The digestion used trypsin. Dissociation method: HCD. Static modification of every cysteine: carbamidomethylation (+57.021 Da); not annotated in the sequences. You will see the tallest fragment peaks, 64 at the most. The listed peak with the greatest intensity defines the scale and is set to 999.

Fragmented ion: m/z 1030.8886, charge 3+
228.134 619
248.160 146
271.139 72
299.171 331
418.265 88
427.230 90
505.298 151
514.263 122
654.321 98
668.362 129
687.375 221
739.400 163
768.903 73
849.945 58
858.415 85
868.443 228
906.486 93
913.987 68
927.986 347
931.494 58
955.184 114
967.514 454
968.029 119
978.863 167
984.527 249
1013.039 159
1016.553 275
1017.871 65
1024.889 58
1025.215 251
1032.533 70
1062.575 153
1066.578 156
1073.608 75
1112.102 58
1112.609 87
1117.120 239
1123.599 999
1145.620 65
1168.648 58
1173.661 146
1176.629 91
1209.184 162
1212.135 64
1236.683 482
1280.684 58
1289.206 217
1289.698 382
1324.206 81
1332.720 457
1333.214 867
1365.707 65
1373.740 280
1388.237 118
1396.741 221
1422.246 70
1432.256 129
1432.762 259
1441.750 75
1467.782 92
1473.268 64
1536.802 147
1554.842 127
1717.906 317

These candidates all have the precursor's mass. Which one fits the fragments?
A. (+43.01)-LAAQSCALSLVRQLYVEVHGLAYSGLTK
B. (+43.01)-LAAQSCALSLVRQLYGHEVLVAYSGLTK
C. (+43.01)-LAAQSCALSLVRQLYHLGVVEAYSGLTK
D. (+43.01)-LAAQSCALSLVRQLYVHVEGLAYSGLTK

C. Per candidate, the matched b and y ions number 32 for A, 31 for B, 39 for C and 31 for D.

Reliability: 0.99
Fragment assignments: y2 at 248.160, y4 at 418.265, y5 at 505.298, y6 at 668.362, y7 at 739.400, y8 at 868.443, y9 at 967.514, y10 at 1066.578, y11 at 1123.599, y12 at 1236.683, y13 at 1373.740, y13^2 at 687.375, y14 at 1536.802, y14^2 at 768.903, y19^2 at 1073.608, y20^2 at 1117.120, y21^2 at 1173.661, y22^2 at 1209.184, y23^2 at 1289.206, y24^2 at 1332.720, y25^2 at 1396.741, y25^3 at 931.494, y26^2 at 1432.256, y27^2 at 1467.782, b2 at 228.134, b3 at 299.171, b4 at 427.230, b5 at 514.263, b8 at 858.415, b13 at 1441.750, b14 at 1554.842, b15 at 1717.906, b16^2 at 927.986, b17^2 at 984.527, b18^2 at 1013.039, b19^2 at 1062.575, b20^2 at 1112.102, b21^2 at 1176.629, b25^2 at 1365.707, b26^2 at 1422.246, y23-17^2 at 1280.684, y24-17^2 at 1324.206, y25-17^2 at 1388.237, p-18^3 at 1024.889, p-17^3 at 1025.215, internal AAQ at 271.139, b20^2 13C at 1112.609, y23^2 13C at 1289.698, y24^2 13C at 1333.214, y26^2 13C at 1432.762